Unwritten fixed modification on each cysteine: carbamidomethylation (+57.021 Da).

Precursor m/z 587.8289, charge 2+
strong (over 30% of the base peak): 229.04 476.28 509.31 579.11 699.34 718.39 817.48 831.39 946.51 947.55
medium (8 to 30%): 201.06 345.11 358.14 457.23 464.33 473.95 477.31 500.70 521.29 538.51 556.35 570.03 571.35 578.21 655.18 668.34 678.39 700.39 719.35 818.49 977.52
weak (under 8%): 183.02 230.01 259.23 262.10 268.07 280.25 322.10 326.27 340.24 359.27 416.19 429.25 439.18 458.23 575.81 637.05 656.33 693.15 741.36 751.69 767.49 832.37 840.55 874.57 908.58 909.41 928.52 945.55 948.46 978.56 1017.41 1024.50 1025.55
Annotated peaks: 946.51: y8 | 718.39: y6 | 579.11: precursor-H2O++ | 476.28: y4 | 947.55: y8 13C | 229.04: b2 | 699.34: b6 | 817.48: y7 | 358.14: b3 | 457.23: b4 | 719.35: y6 13C | 477.31: y4 13C | 201.06: a2 | 818.49: y7 13C | 473.95: y8++ | 571.35: y5-H2O | 538.51: y9++ | 439.18: b4-H2O | 1024.50: b9 | 429.25: a4 | 340.24: b3-H2O | 359.27: b3 13C | 262.10: y2-H2O | 928.52: y8-H2O | 280.25: y2 | 1025.55: b9 13C
Call: VEEVELPVEK(+4)
ID confidence: 99%
Mods: a SILAC label on K10; Formula: C52H83[2H]4N11O19; Calculated monoisotopic mass: 1173.6431 Da; Precursor mass error: +0.1 ppm; Observed mass: 1173.643 Da; Order not shown by the fragments: E5-L6, P7-V8

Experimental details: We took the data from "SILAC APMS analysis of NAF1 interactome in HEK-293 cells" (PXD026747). Species: Homo sapiens. Affinity purification of GFP-tagged H/ACA RNP proteins (NAF1, NHP2, GAR1) from inducible HEK293 cells with SILAC labelling against control cells without the tagged protein. The aim is to map the interactome and the assembly intermediates of box H/ACA RNPs. Proteins were cut into peptides with trypsin. For these measurements the instrument was LTQ Orbitrap Elite. The fragment scans are low resolution (about ±0.5 m/z).